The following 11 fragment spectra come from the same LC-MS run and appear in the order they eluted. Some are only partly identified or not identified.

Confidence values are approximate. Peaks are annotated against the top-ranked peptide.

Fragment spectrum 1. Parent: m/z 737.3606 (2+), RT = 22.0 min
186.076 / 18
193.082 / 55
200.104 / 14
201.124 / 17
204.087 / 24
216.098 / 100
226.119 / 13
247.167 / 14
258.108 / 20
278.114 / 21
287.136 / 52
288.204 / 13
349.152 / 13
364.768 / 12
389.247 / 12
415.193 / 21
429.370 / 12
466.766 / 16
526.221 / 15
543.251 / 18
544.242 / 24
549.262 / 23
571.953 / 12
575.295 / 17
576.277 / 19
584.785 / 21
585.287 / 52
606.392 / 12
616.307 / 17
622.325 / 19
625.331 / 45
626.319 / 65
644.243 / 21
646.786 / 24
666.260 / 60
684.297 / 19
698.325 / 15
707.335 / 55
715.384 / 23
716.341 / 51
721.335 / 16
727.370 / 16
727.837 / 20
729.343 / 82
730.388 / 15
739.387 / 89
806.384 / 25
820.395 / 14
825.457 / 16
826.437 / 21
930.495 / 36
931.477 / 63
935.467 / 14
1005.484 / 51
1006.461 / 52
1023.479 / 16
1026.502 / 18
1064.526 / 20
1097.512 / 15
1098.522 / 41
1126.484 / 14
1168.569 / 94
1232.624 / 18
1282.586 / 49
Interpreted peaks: {"y2 +SS": 193.08, "y9": 931.48, "b2 +SQ": 216.10, "b3 +A": 287.14, "b4 +Q": 415.19, "b5 +Q": 543.25, "b9": 1026.50, "b10 +A": 1097.51, "b10^2+": 549.26, "b11 +A": 1168.57, "b11^2+": 584.79, "y11-H2O^2+": 585.29, "b5-NH3": 526.22, "b11-NH3^2+": 576.28, "internal-PQ(+0.98)KEAA": 626.32}
Sequence: SQAQQPQ(+0.98)KEAALSS
Confidence: 65%
Runners-up: SQAQQ(+0.98)PQKEAALSS, probability 25%
Same sequence; the site is what is uncertain.

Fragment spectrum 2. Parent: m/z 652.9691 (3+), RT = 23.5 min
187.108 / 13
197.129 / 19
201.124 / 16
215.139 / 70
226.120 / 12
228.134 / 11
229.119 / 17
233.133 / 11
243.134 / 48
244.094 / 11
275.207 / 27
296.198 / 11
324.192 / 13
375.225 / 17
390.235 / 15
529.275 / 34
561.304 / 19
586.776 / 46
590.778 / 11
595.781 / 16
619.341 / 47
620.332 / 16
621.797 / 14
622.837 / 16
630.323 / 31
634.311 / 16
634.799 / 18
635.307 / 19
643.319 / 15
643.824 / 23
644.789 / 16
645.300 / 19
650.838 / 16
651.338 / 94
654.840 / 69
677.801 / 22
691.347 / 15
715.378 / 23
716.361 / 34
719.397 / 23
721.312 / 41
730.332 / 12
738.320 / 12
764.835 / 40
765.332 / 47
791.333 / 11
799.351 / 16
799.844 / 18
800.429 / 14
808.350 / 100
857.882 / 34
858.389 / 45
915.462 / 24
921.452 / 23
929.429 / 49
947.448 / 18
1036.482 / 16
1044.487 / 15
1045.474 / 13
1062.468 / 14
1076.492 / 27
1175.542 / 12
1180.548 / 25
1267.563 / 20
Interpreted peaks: {"y2 +KK": 275.21, "y3 +D": 390.24, "y6 +SE(+14.02)V": 719.40, "y8 +SD": 921.45, "y9 +D": 1036.48, "y12 +SGS": 1267.56, "y13^2+ +S": 677.80, "y14^2+ +S": 721.31, "y15^2+ +S": 764.84, "y16^2+ +S": 808.35, "y17^2+ +V": 857.88, "b2 +EL": 243.13, "y3-NH3^2+": 187.11, "y16-H2O^2+": 799.35, "y16-NH3^2+": 799.84, "b3-H2O": 324.19, "a2": 215.14, "y15^2+ isotope": 765.33, "y17^2+ isotope": 858.39}
Sequence: ELVSSSSSGSDSDSE(+14.02)VDKK
Confidence: 85%
Runners-up: something unlisted, probability 15%
Modified residues: methylation on E15

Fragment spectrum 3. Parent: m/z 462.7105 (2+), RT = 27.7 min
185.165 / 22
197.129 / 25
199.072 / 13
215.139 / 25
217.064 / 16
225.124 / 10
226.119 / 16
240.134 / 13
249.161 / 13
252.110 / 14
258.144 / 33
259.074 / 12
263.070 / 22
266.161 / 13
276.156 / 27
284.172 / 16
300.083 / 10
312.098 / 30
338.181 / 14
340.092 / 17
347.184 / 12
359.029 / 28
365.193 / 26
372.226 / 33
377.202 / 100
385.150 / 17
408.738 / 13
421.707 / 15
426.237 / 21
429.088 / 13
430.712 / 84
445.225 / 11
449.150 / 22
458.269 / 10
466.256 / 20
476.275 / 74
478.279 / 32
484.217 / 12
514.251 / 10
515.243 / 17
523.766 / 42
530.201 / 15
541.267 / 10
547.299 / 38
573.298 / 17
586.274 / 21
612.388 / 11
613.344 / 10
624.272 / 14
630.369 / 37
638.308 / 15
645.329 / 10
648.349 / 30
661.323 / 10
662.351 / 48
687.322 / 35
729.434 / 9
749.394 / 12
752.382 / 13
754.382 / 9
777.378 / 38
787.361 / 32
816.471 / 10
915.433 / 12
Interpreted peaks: {"y2 +EK": 276.16, "y3 +T": 377.20, "y4 +V": 476.28, "y5 +W": 662.35, "y6 +D": 777.38, "b2 +M(+15.99)D": 263.07, "b3 +W": 449.15, "y2-H2O": 258.14, "y5-NH3": 645.33, "b2-CH4SO": 199.07, "b3-CH4SO": 385.15, "b4-CH4SO": 484.22, "parent-CH4SO^2+": 430.71}
Sequence: M(+15.99)DWVTEK
Confidence: 99%
Modified residues: oxidation on M1

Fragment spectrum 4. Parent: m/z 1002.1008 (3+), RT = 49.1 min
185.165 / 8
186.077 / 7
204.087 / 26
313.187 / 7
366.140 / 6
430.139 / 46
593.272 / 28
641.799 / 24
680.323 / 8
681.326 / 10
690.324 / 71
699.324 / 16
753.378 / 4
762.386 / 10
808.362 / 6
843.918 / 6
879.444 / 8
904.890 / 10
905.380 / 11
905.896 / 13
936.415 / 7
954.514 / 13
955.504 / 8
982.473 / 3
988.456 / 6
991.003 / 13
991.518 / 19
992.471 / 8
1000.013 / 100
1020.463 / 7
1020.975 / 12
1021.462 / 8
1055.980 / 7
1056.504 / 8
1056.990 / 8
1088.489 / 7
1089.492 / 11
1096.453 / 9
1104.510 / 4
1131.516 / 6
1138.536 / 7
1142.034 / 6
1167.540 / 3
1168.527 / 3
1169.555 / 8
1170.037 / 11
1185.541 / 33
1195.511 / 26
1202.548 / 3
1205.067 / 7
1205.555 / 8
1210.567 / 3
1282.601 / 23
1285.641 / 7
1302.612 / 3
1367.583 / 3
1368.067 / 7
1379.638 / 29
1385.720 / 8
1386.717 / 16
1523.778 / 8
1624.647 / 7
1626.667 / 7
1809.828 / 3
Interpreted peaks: {"y6": 699.32, "y9 +PYE": 1088.49, "y10 +P": 1185.54, "y10^2+": 593.27, "y11 +P": 1282.60, "y11^2+": 641.80, "y12 +P": 1379.64, "y12^2+": 690.32, "y16^2+": 904.89, "b8": 936.42, "b9 +C(+57.02)": 1096.45, "b10 +V": 1195.51, "b14": 1624.65, "y6-H2O": 681.33, "y10-H2O": 1167.54, "y10-NH3": 1168.53, "b10-CH4SO": 1131.52, "a2": 185.17, "internal-PC(+57.02)GD": 430.14, "y9 isotope": 1089.49}
Sequence: LVGFQDM(+15.99)EC(+57.02)VPC(+57.02)GDPPPPYEPHC(+57.02)ASK at M+1
Confidence: 90%
Modified residues: oxidation on M7, carbamidomethylation on C9, carbamidomethylation on C12 and carbamidomethylation on C23

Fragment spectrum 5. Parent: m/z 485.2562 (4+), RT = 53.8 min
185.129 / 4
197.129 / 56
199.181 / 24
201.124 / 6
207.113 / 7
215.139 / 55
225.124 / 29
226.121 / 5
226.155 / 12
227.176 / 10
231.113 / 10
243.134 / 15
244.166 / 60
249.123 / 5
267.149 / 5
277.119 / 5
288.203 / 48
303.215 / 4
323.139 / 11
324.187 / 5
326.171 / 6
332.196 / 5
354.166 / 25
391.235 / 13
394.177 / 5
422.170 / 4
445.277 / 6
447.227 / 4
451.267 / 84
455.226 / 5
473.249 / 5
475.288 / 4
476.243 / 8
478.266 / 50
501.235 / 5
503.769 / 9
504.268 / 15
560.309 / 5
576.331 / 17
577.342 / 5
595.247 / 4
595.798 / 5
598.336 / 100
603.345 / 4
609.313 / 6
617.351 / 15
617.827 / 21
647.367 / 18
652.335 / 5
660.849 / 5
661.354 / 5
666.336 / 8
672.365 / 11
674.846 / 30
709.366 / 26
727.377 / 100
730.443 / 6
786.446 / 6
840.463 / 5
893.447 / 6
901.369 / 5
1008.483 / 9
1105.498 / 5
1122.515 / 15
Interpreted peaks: -
Sequence: no reliable match

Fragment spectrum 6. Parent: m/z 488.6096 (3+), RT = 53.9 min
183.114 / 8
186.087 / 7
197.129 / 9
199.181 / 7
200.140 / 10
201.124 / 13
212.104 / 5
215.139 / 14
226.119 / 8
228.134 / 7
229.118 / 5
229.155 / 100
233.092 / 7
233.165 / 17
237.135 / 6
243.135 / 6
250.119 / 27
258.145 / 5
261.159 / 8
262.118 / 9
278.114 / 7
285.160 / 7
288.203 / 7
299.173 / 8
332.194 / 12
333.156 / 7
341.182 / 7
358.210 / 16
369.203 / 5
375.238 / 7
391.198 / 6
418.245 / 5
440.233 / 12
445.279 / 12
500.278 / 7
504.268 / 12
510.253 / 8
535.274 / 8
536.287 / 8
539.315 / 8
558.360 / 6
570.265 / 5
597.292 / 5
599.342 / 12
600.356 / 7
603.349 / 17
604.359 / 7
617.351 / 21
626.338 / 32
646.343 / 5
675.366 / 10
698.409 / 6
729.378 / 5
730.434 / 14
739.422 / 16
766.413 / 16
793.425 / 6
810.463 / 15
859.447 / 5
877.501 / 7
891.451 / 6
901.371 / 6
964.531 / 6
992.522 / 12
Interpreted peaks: {"y2 +IR": 288.20, "y3 +S": 375.24, "y5 +DL": 603.35, "y6 +Y": 766.41, "y8 +VV": 964.53, "b4": 500.28, "b5 +V": 599.34, "b6 +V": 698.41, "y3-NH3": 358.21, "b9-H2O^2+": 536.29}
Sequence: KVE(+14.02)EVVYDLSIR
Confidence: 20%
Runners-up: KVEE(+14.02)VVYDLSIR, probability 20%; something unlisted, probability 60%
Same sequence; the site is what is uncertain.

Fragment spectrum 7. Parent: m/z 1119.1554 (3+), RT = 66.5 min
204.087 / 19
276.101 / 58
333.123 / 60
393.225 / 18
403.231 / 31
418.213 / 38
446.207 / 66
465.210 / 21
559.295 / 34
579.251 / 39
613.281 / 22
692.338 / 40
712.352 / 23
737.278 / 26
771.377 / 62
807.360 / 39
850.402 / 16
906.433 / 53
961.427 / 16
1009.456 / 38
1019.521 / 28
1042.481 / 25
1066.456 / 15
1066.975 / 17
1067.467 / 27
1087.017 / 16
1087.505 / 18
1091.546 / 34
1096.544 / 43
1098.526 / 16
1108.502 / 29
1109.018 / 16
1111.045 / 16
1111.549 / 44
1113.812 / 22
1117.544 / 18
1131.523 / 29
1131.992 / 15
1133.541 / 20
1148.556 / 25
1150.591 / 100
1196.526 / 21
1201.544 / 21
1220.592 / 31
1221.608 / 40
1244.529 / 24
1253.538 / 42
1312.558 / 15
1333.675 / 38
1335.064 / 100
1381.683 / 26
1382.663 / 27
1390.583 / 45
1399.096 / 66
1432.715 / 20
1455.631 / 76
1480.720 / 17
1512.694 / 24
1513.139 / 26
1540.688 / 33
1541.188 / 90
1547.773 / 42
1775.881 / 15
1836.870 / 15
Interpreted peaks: {"y6": 771.38, "y11": 1381.68, "y16^2+": 1009.46, "y17^2+ +D": 1066.98, "y20^2+ +S(+27.99)EE": 1253.54, "y21^2+ +Y": 1335.06, "y22^2+ +Q": 1399.10, "y23^2+ +L": 1455.63, "y25^2+ +GL": 1540.69, "b2 +M(+15.99)Q": 276.10, "b3 +G": 333.12, "b4 +L": 446.21, "b5 +L": 559.30, "b7 +QY": 850.40, "y20-H2O^2+": 1244.53, "y22-NH3^2+": 1390.58, "b22-H2O^2+": 1312.56, "a4": 418.21, "y25^2+ isotope": 1541.19}
Sequence: M(+15.99)QGLLQYS(+27.99)EEDC(+57.02)AFEEEIRPDGYNVYR
Confidence: 40%
Runners-up: something unlisted, probability 60%

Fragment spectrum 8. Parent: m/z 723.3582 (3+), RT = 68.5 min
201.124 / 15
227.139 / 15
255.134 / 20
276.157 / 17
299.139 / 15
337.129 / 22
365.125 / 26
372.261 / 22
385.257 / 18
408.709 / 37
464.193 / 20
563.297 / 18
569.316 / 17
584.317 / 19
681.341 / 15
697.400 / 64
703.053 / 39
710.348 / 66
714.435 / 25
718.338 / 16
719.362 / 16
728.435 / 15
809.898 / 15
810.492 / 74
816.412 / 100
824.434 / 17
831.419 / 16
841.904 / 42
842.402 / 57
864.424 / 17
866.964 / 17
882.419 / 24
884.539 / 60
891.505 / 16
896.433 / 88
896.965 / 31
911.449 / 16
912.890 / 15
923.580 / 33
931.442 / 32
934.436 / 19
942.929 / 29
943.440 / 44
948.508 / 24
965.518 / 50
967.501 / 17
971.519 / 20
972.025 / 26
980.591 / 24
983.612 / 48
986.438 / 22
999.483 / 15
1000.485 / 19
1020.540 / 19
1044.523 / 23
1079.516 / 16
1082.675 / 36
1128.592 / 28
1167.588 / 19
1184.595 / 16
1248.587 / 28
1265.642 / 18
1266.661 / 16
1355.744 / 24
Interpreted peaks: {"y3 +PKK": 372.26, "y6 +LEN": 728.44, "y7 +Y": 891.51, "y8 +E": 1020.54, "y9 +M(+15.99)": 1167.59, "y14^2+": 841.90, "y15^2+ +W(+15.99)": 942.93, "y16^2+ +I": 999.48, "y15-NH3^2+": 934.44, "y14^2+ isotope": 842.40}
Sequence: GIIW(+15.99)GEDTLM(+15.99)EYLENPKK
Confidence: 40%
Runners-up: something unlisted, probability 60%

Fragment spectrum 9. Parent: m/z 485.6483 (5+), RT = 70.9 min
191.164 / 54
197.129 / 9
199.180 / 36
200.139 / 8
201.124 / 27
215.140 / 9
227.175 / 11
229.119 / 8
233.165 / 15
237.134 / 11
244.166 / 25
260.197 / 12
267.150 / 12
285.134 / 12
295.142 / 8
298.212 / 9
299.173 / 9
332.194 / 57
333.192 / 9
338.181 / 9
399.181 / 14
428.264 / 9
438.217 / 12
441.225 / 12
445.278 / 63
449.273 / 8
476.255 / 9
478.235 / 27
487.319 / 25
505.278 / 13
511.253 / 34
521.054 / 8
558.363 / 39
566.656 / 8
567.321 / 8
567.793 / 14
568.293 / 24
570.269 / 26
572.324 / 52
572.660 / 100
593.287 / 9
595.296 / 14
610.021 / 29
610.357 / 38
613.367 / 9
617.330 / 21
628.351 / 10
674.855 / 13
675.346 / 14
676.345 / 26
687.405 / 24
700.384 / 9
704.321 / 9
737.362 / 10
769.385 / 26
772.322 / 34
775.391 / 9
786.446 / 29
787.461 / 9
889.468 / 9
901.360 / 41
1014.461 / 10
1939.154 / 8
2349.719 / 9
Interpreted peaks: {"y4": 567.32, "y6 +DS": 769.39, "y7^2+ +W": 478.24, "y9^2+ +YA": 595.30, "y16^3+": 675.35, "b2 +FH": 285.13, "b3 +N": 399.18, "b6 +PQI": 737.36, "b8^2+ +HF": 511.25, "b9^2+ +L": 567.79, "b10^2+ +V": 617.33, "b9^2+ isotope": 568.29}
Sequence: FHNPQIHFLVYAWDSTYRK at M+2
Confidence: 99%
Modified residues: none

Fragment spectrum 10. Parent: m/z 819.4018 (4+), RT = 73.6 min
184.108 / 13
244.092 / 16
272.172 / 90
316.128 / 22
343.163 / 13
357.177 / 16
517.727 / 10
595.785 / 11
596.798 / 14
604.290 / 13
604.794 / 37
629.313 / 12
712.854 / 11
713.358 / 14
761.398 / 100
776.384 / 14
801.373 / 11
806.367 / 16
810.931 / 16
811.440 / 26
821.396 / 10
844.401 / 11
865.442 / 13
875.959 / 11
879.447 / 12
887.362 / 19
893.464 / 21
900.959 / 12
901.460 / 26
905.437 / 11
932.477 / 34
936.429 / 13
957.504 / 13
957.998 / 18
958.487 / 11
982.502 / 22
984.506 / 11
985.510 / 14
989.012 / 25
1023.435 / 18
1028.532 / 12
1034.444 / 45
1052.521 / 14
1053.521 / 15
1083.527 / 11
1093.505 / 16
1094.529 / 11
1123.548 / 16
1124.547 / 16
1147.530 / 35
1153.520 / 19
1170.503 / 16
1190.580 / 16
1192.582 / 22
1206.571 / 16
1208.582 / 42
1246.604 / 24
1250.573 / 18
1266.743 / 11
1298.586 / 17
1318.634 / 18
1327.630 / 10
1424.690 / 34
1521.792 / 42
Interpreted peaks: {"y12": 1521.79, "y12^2+": 761.40, "y13^2+ +V": 810.93, "y15^2+ +NE": 932.48, "y16^2+ +I": 989.01, "b5": 629.31, "b6 +F": 776.38, "b7 +C(+57.02)": 936.43, "b8 +S": 1023.44, "b9 +F": 1170.50, "b10 +Q": 1298.59, "internal-NEV": 343.16, "internal-INE": 357.18, "y13^2+ isotope": 811.44}
Sequence: LKEEEFC(+57.02)SFQINEVPW(+15.99)EDKISILNYK
Confidence: 35%
Runners-up: something unlisted, probability 65%

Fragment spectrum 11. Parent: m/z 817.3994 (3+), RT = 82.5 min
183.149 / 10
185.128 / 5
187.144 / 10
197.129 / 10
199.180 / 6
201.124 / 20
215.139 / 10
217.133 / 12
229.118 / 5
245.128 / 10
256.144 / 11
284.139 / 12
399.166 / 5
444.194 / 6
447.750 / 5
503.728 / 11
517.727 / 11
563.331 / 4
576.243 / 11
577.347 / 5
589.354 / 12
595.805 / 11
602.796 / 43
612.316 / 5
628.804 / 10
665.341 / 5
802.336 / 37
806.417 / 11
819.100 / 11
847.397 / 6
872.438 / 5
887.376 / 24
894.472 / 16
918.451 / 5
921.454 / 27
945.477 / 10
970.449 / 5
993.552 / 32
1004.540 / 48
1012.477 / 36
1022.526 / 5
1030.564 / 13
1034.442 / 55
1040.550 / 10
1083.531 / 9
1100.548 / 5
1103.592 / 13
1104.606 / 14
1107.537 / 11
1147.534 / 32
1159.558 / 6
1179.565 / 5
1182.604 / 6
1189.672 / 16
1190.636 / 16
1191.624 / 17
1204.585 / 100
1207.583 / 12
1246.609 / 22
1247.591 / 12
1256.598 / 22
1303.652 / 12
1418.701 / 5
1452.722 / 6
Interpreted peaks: {"y7": 806.42, "y8 +D": 921.45, "y9 +W": 1107.54, "y10 +P": 1204.59, "y10^2+": 602.80, "y11 +V": 1303.65, "y18^2+": 1083.53, "b5": 612.32, "b7 +C(+57.02)D": 887.38, "b7^2+": 444.19, "b8 +F": 1034.44, "b8^2+": 517.73, "b9 +I": 1147.53, "b10 +V": 1246.61, "b8-CH4SO": 970.45, "b10-CH4SO": 1182.60, "internal-PWD": 399.17}
Sequence: M(+15.99)HITLC(+57.02)DFIVPWDTLS(+27.99)TTQK
Confidence: 15%
Runners-up: M(+15.99)HITLC(+57.02)DFIVPWDTLST(+27.99)TQK, probability 10%; M(+15.99)HITLC(+57.02)DFIVPWDTLSTT(+27.99)QK, probability 10%; M(+15.99)HITLC(+57.02)DFIVPWDT(+27.99)LSTTQK, probability 5%; something unlisted, probability 60%
Same sequence; the site is what is uncertain.

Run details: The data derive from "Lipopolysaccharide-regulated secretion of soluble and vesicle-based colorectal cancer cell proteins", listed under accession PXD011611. The sample was taken from Homo sapiens. Six colorectal cancer cell lines were exposed to lipopolysaccharide or left untreated to mimic perioperative bacterial product exposure. Their secretomes were split into soluble and extracellular vesicle fractions and profiled by label-free proteomics. The sample was digested using trypsin. Acquisition details: instrument Q Exactive, fragmentation HCD.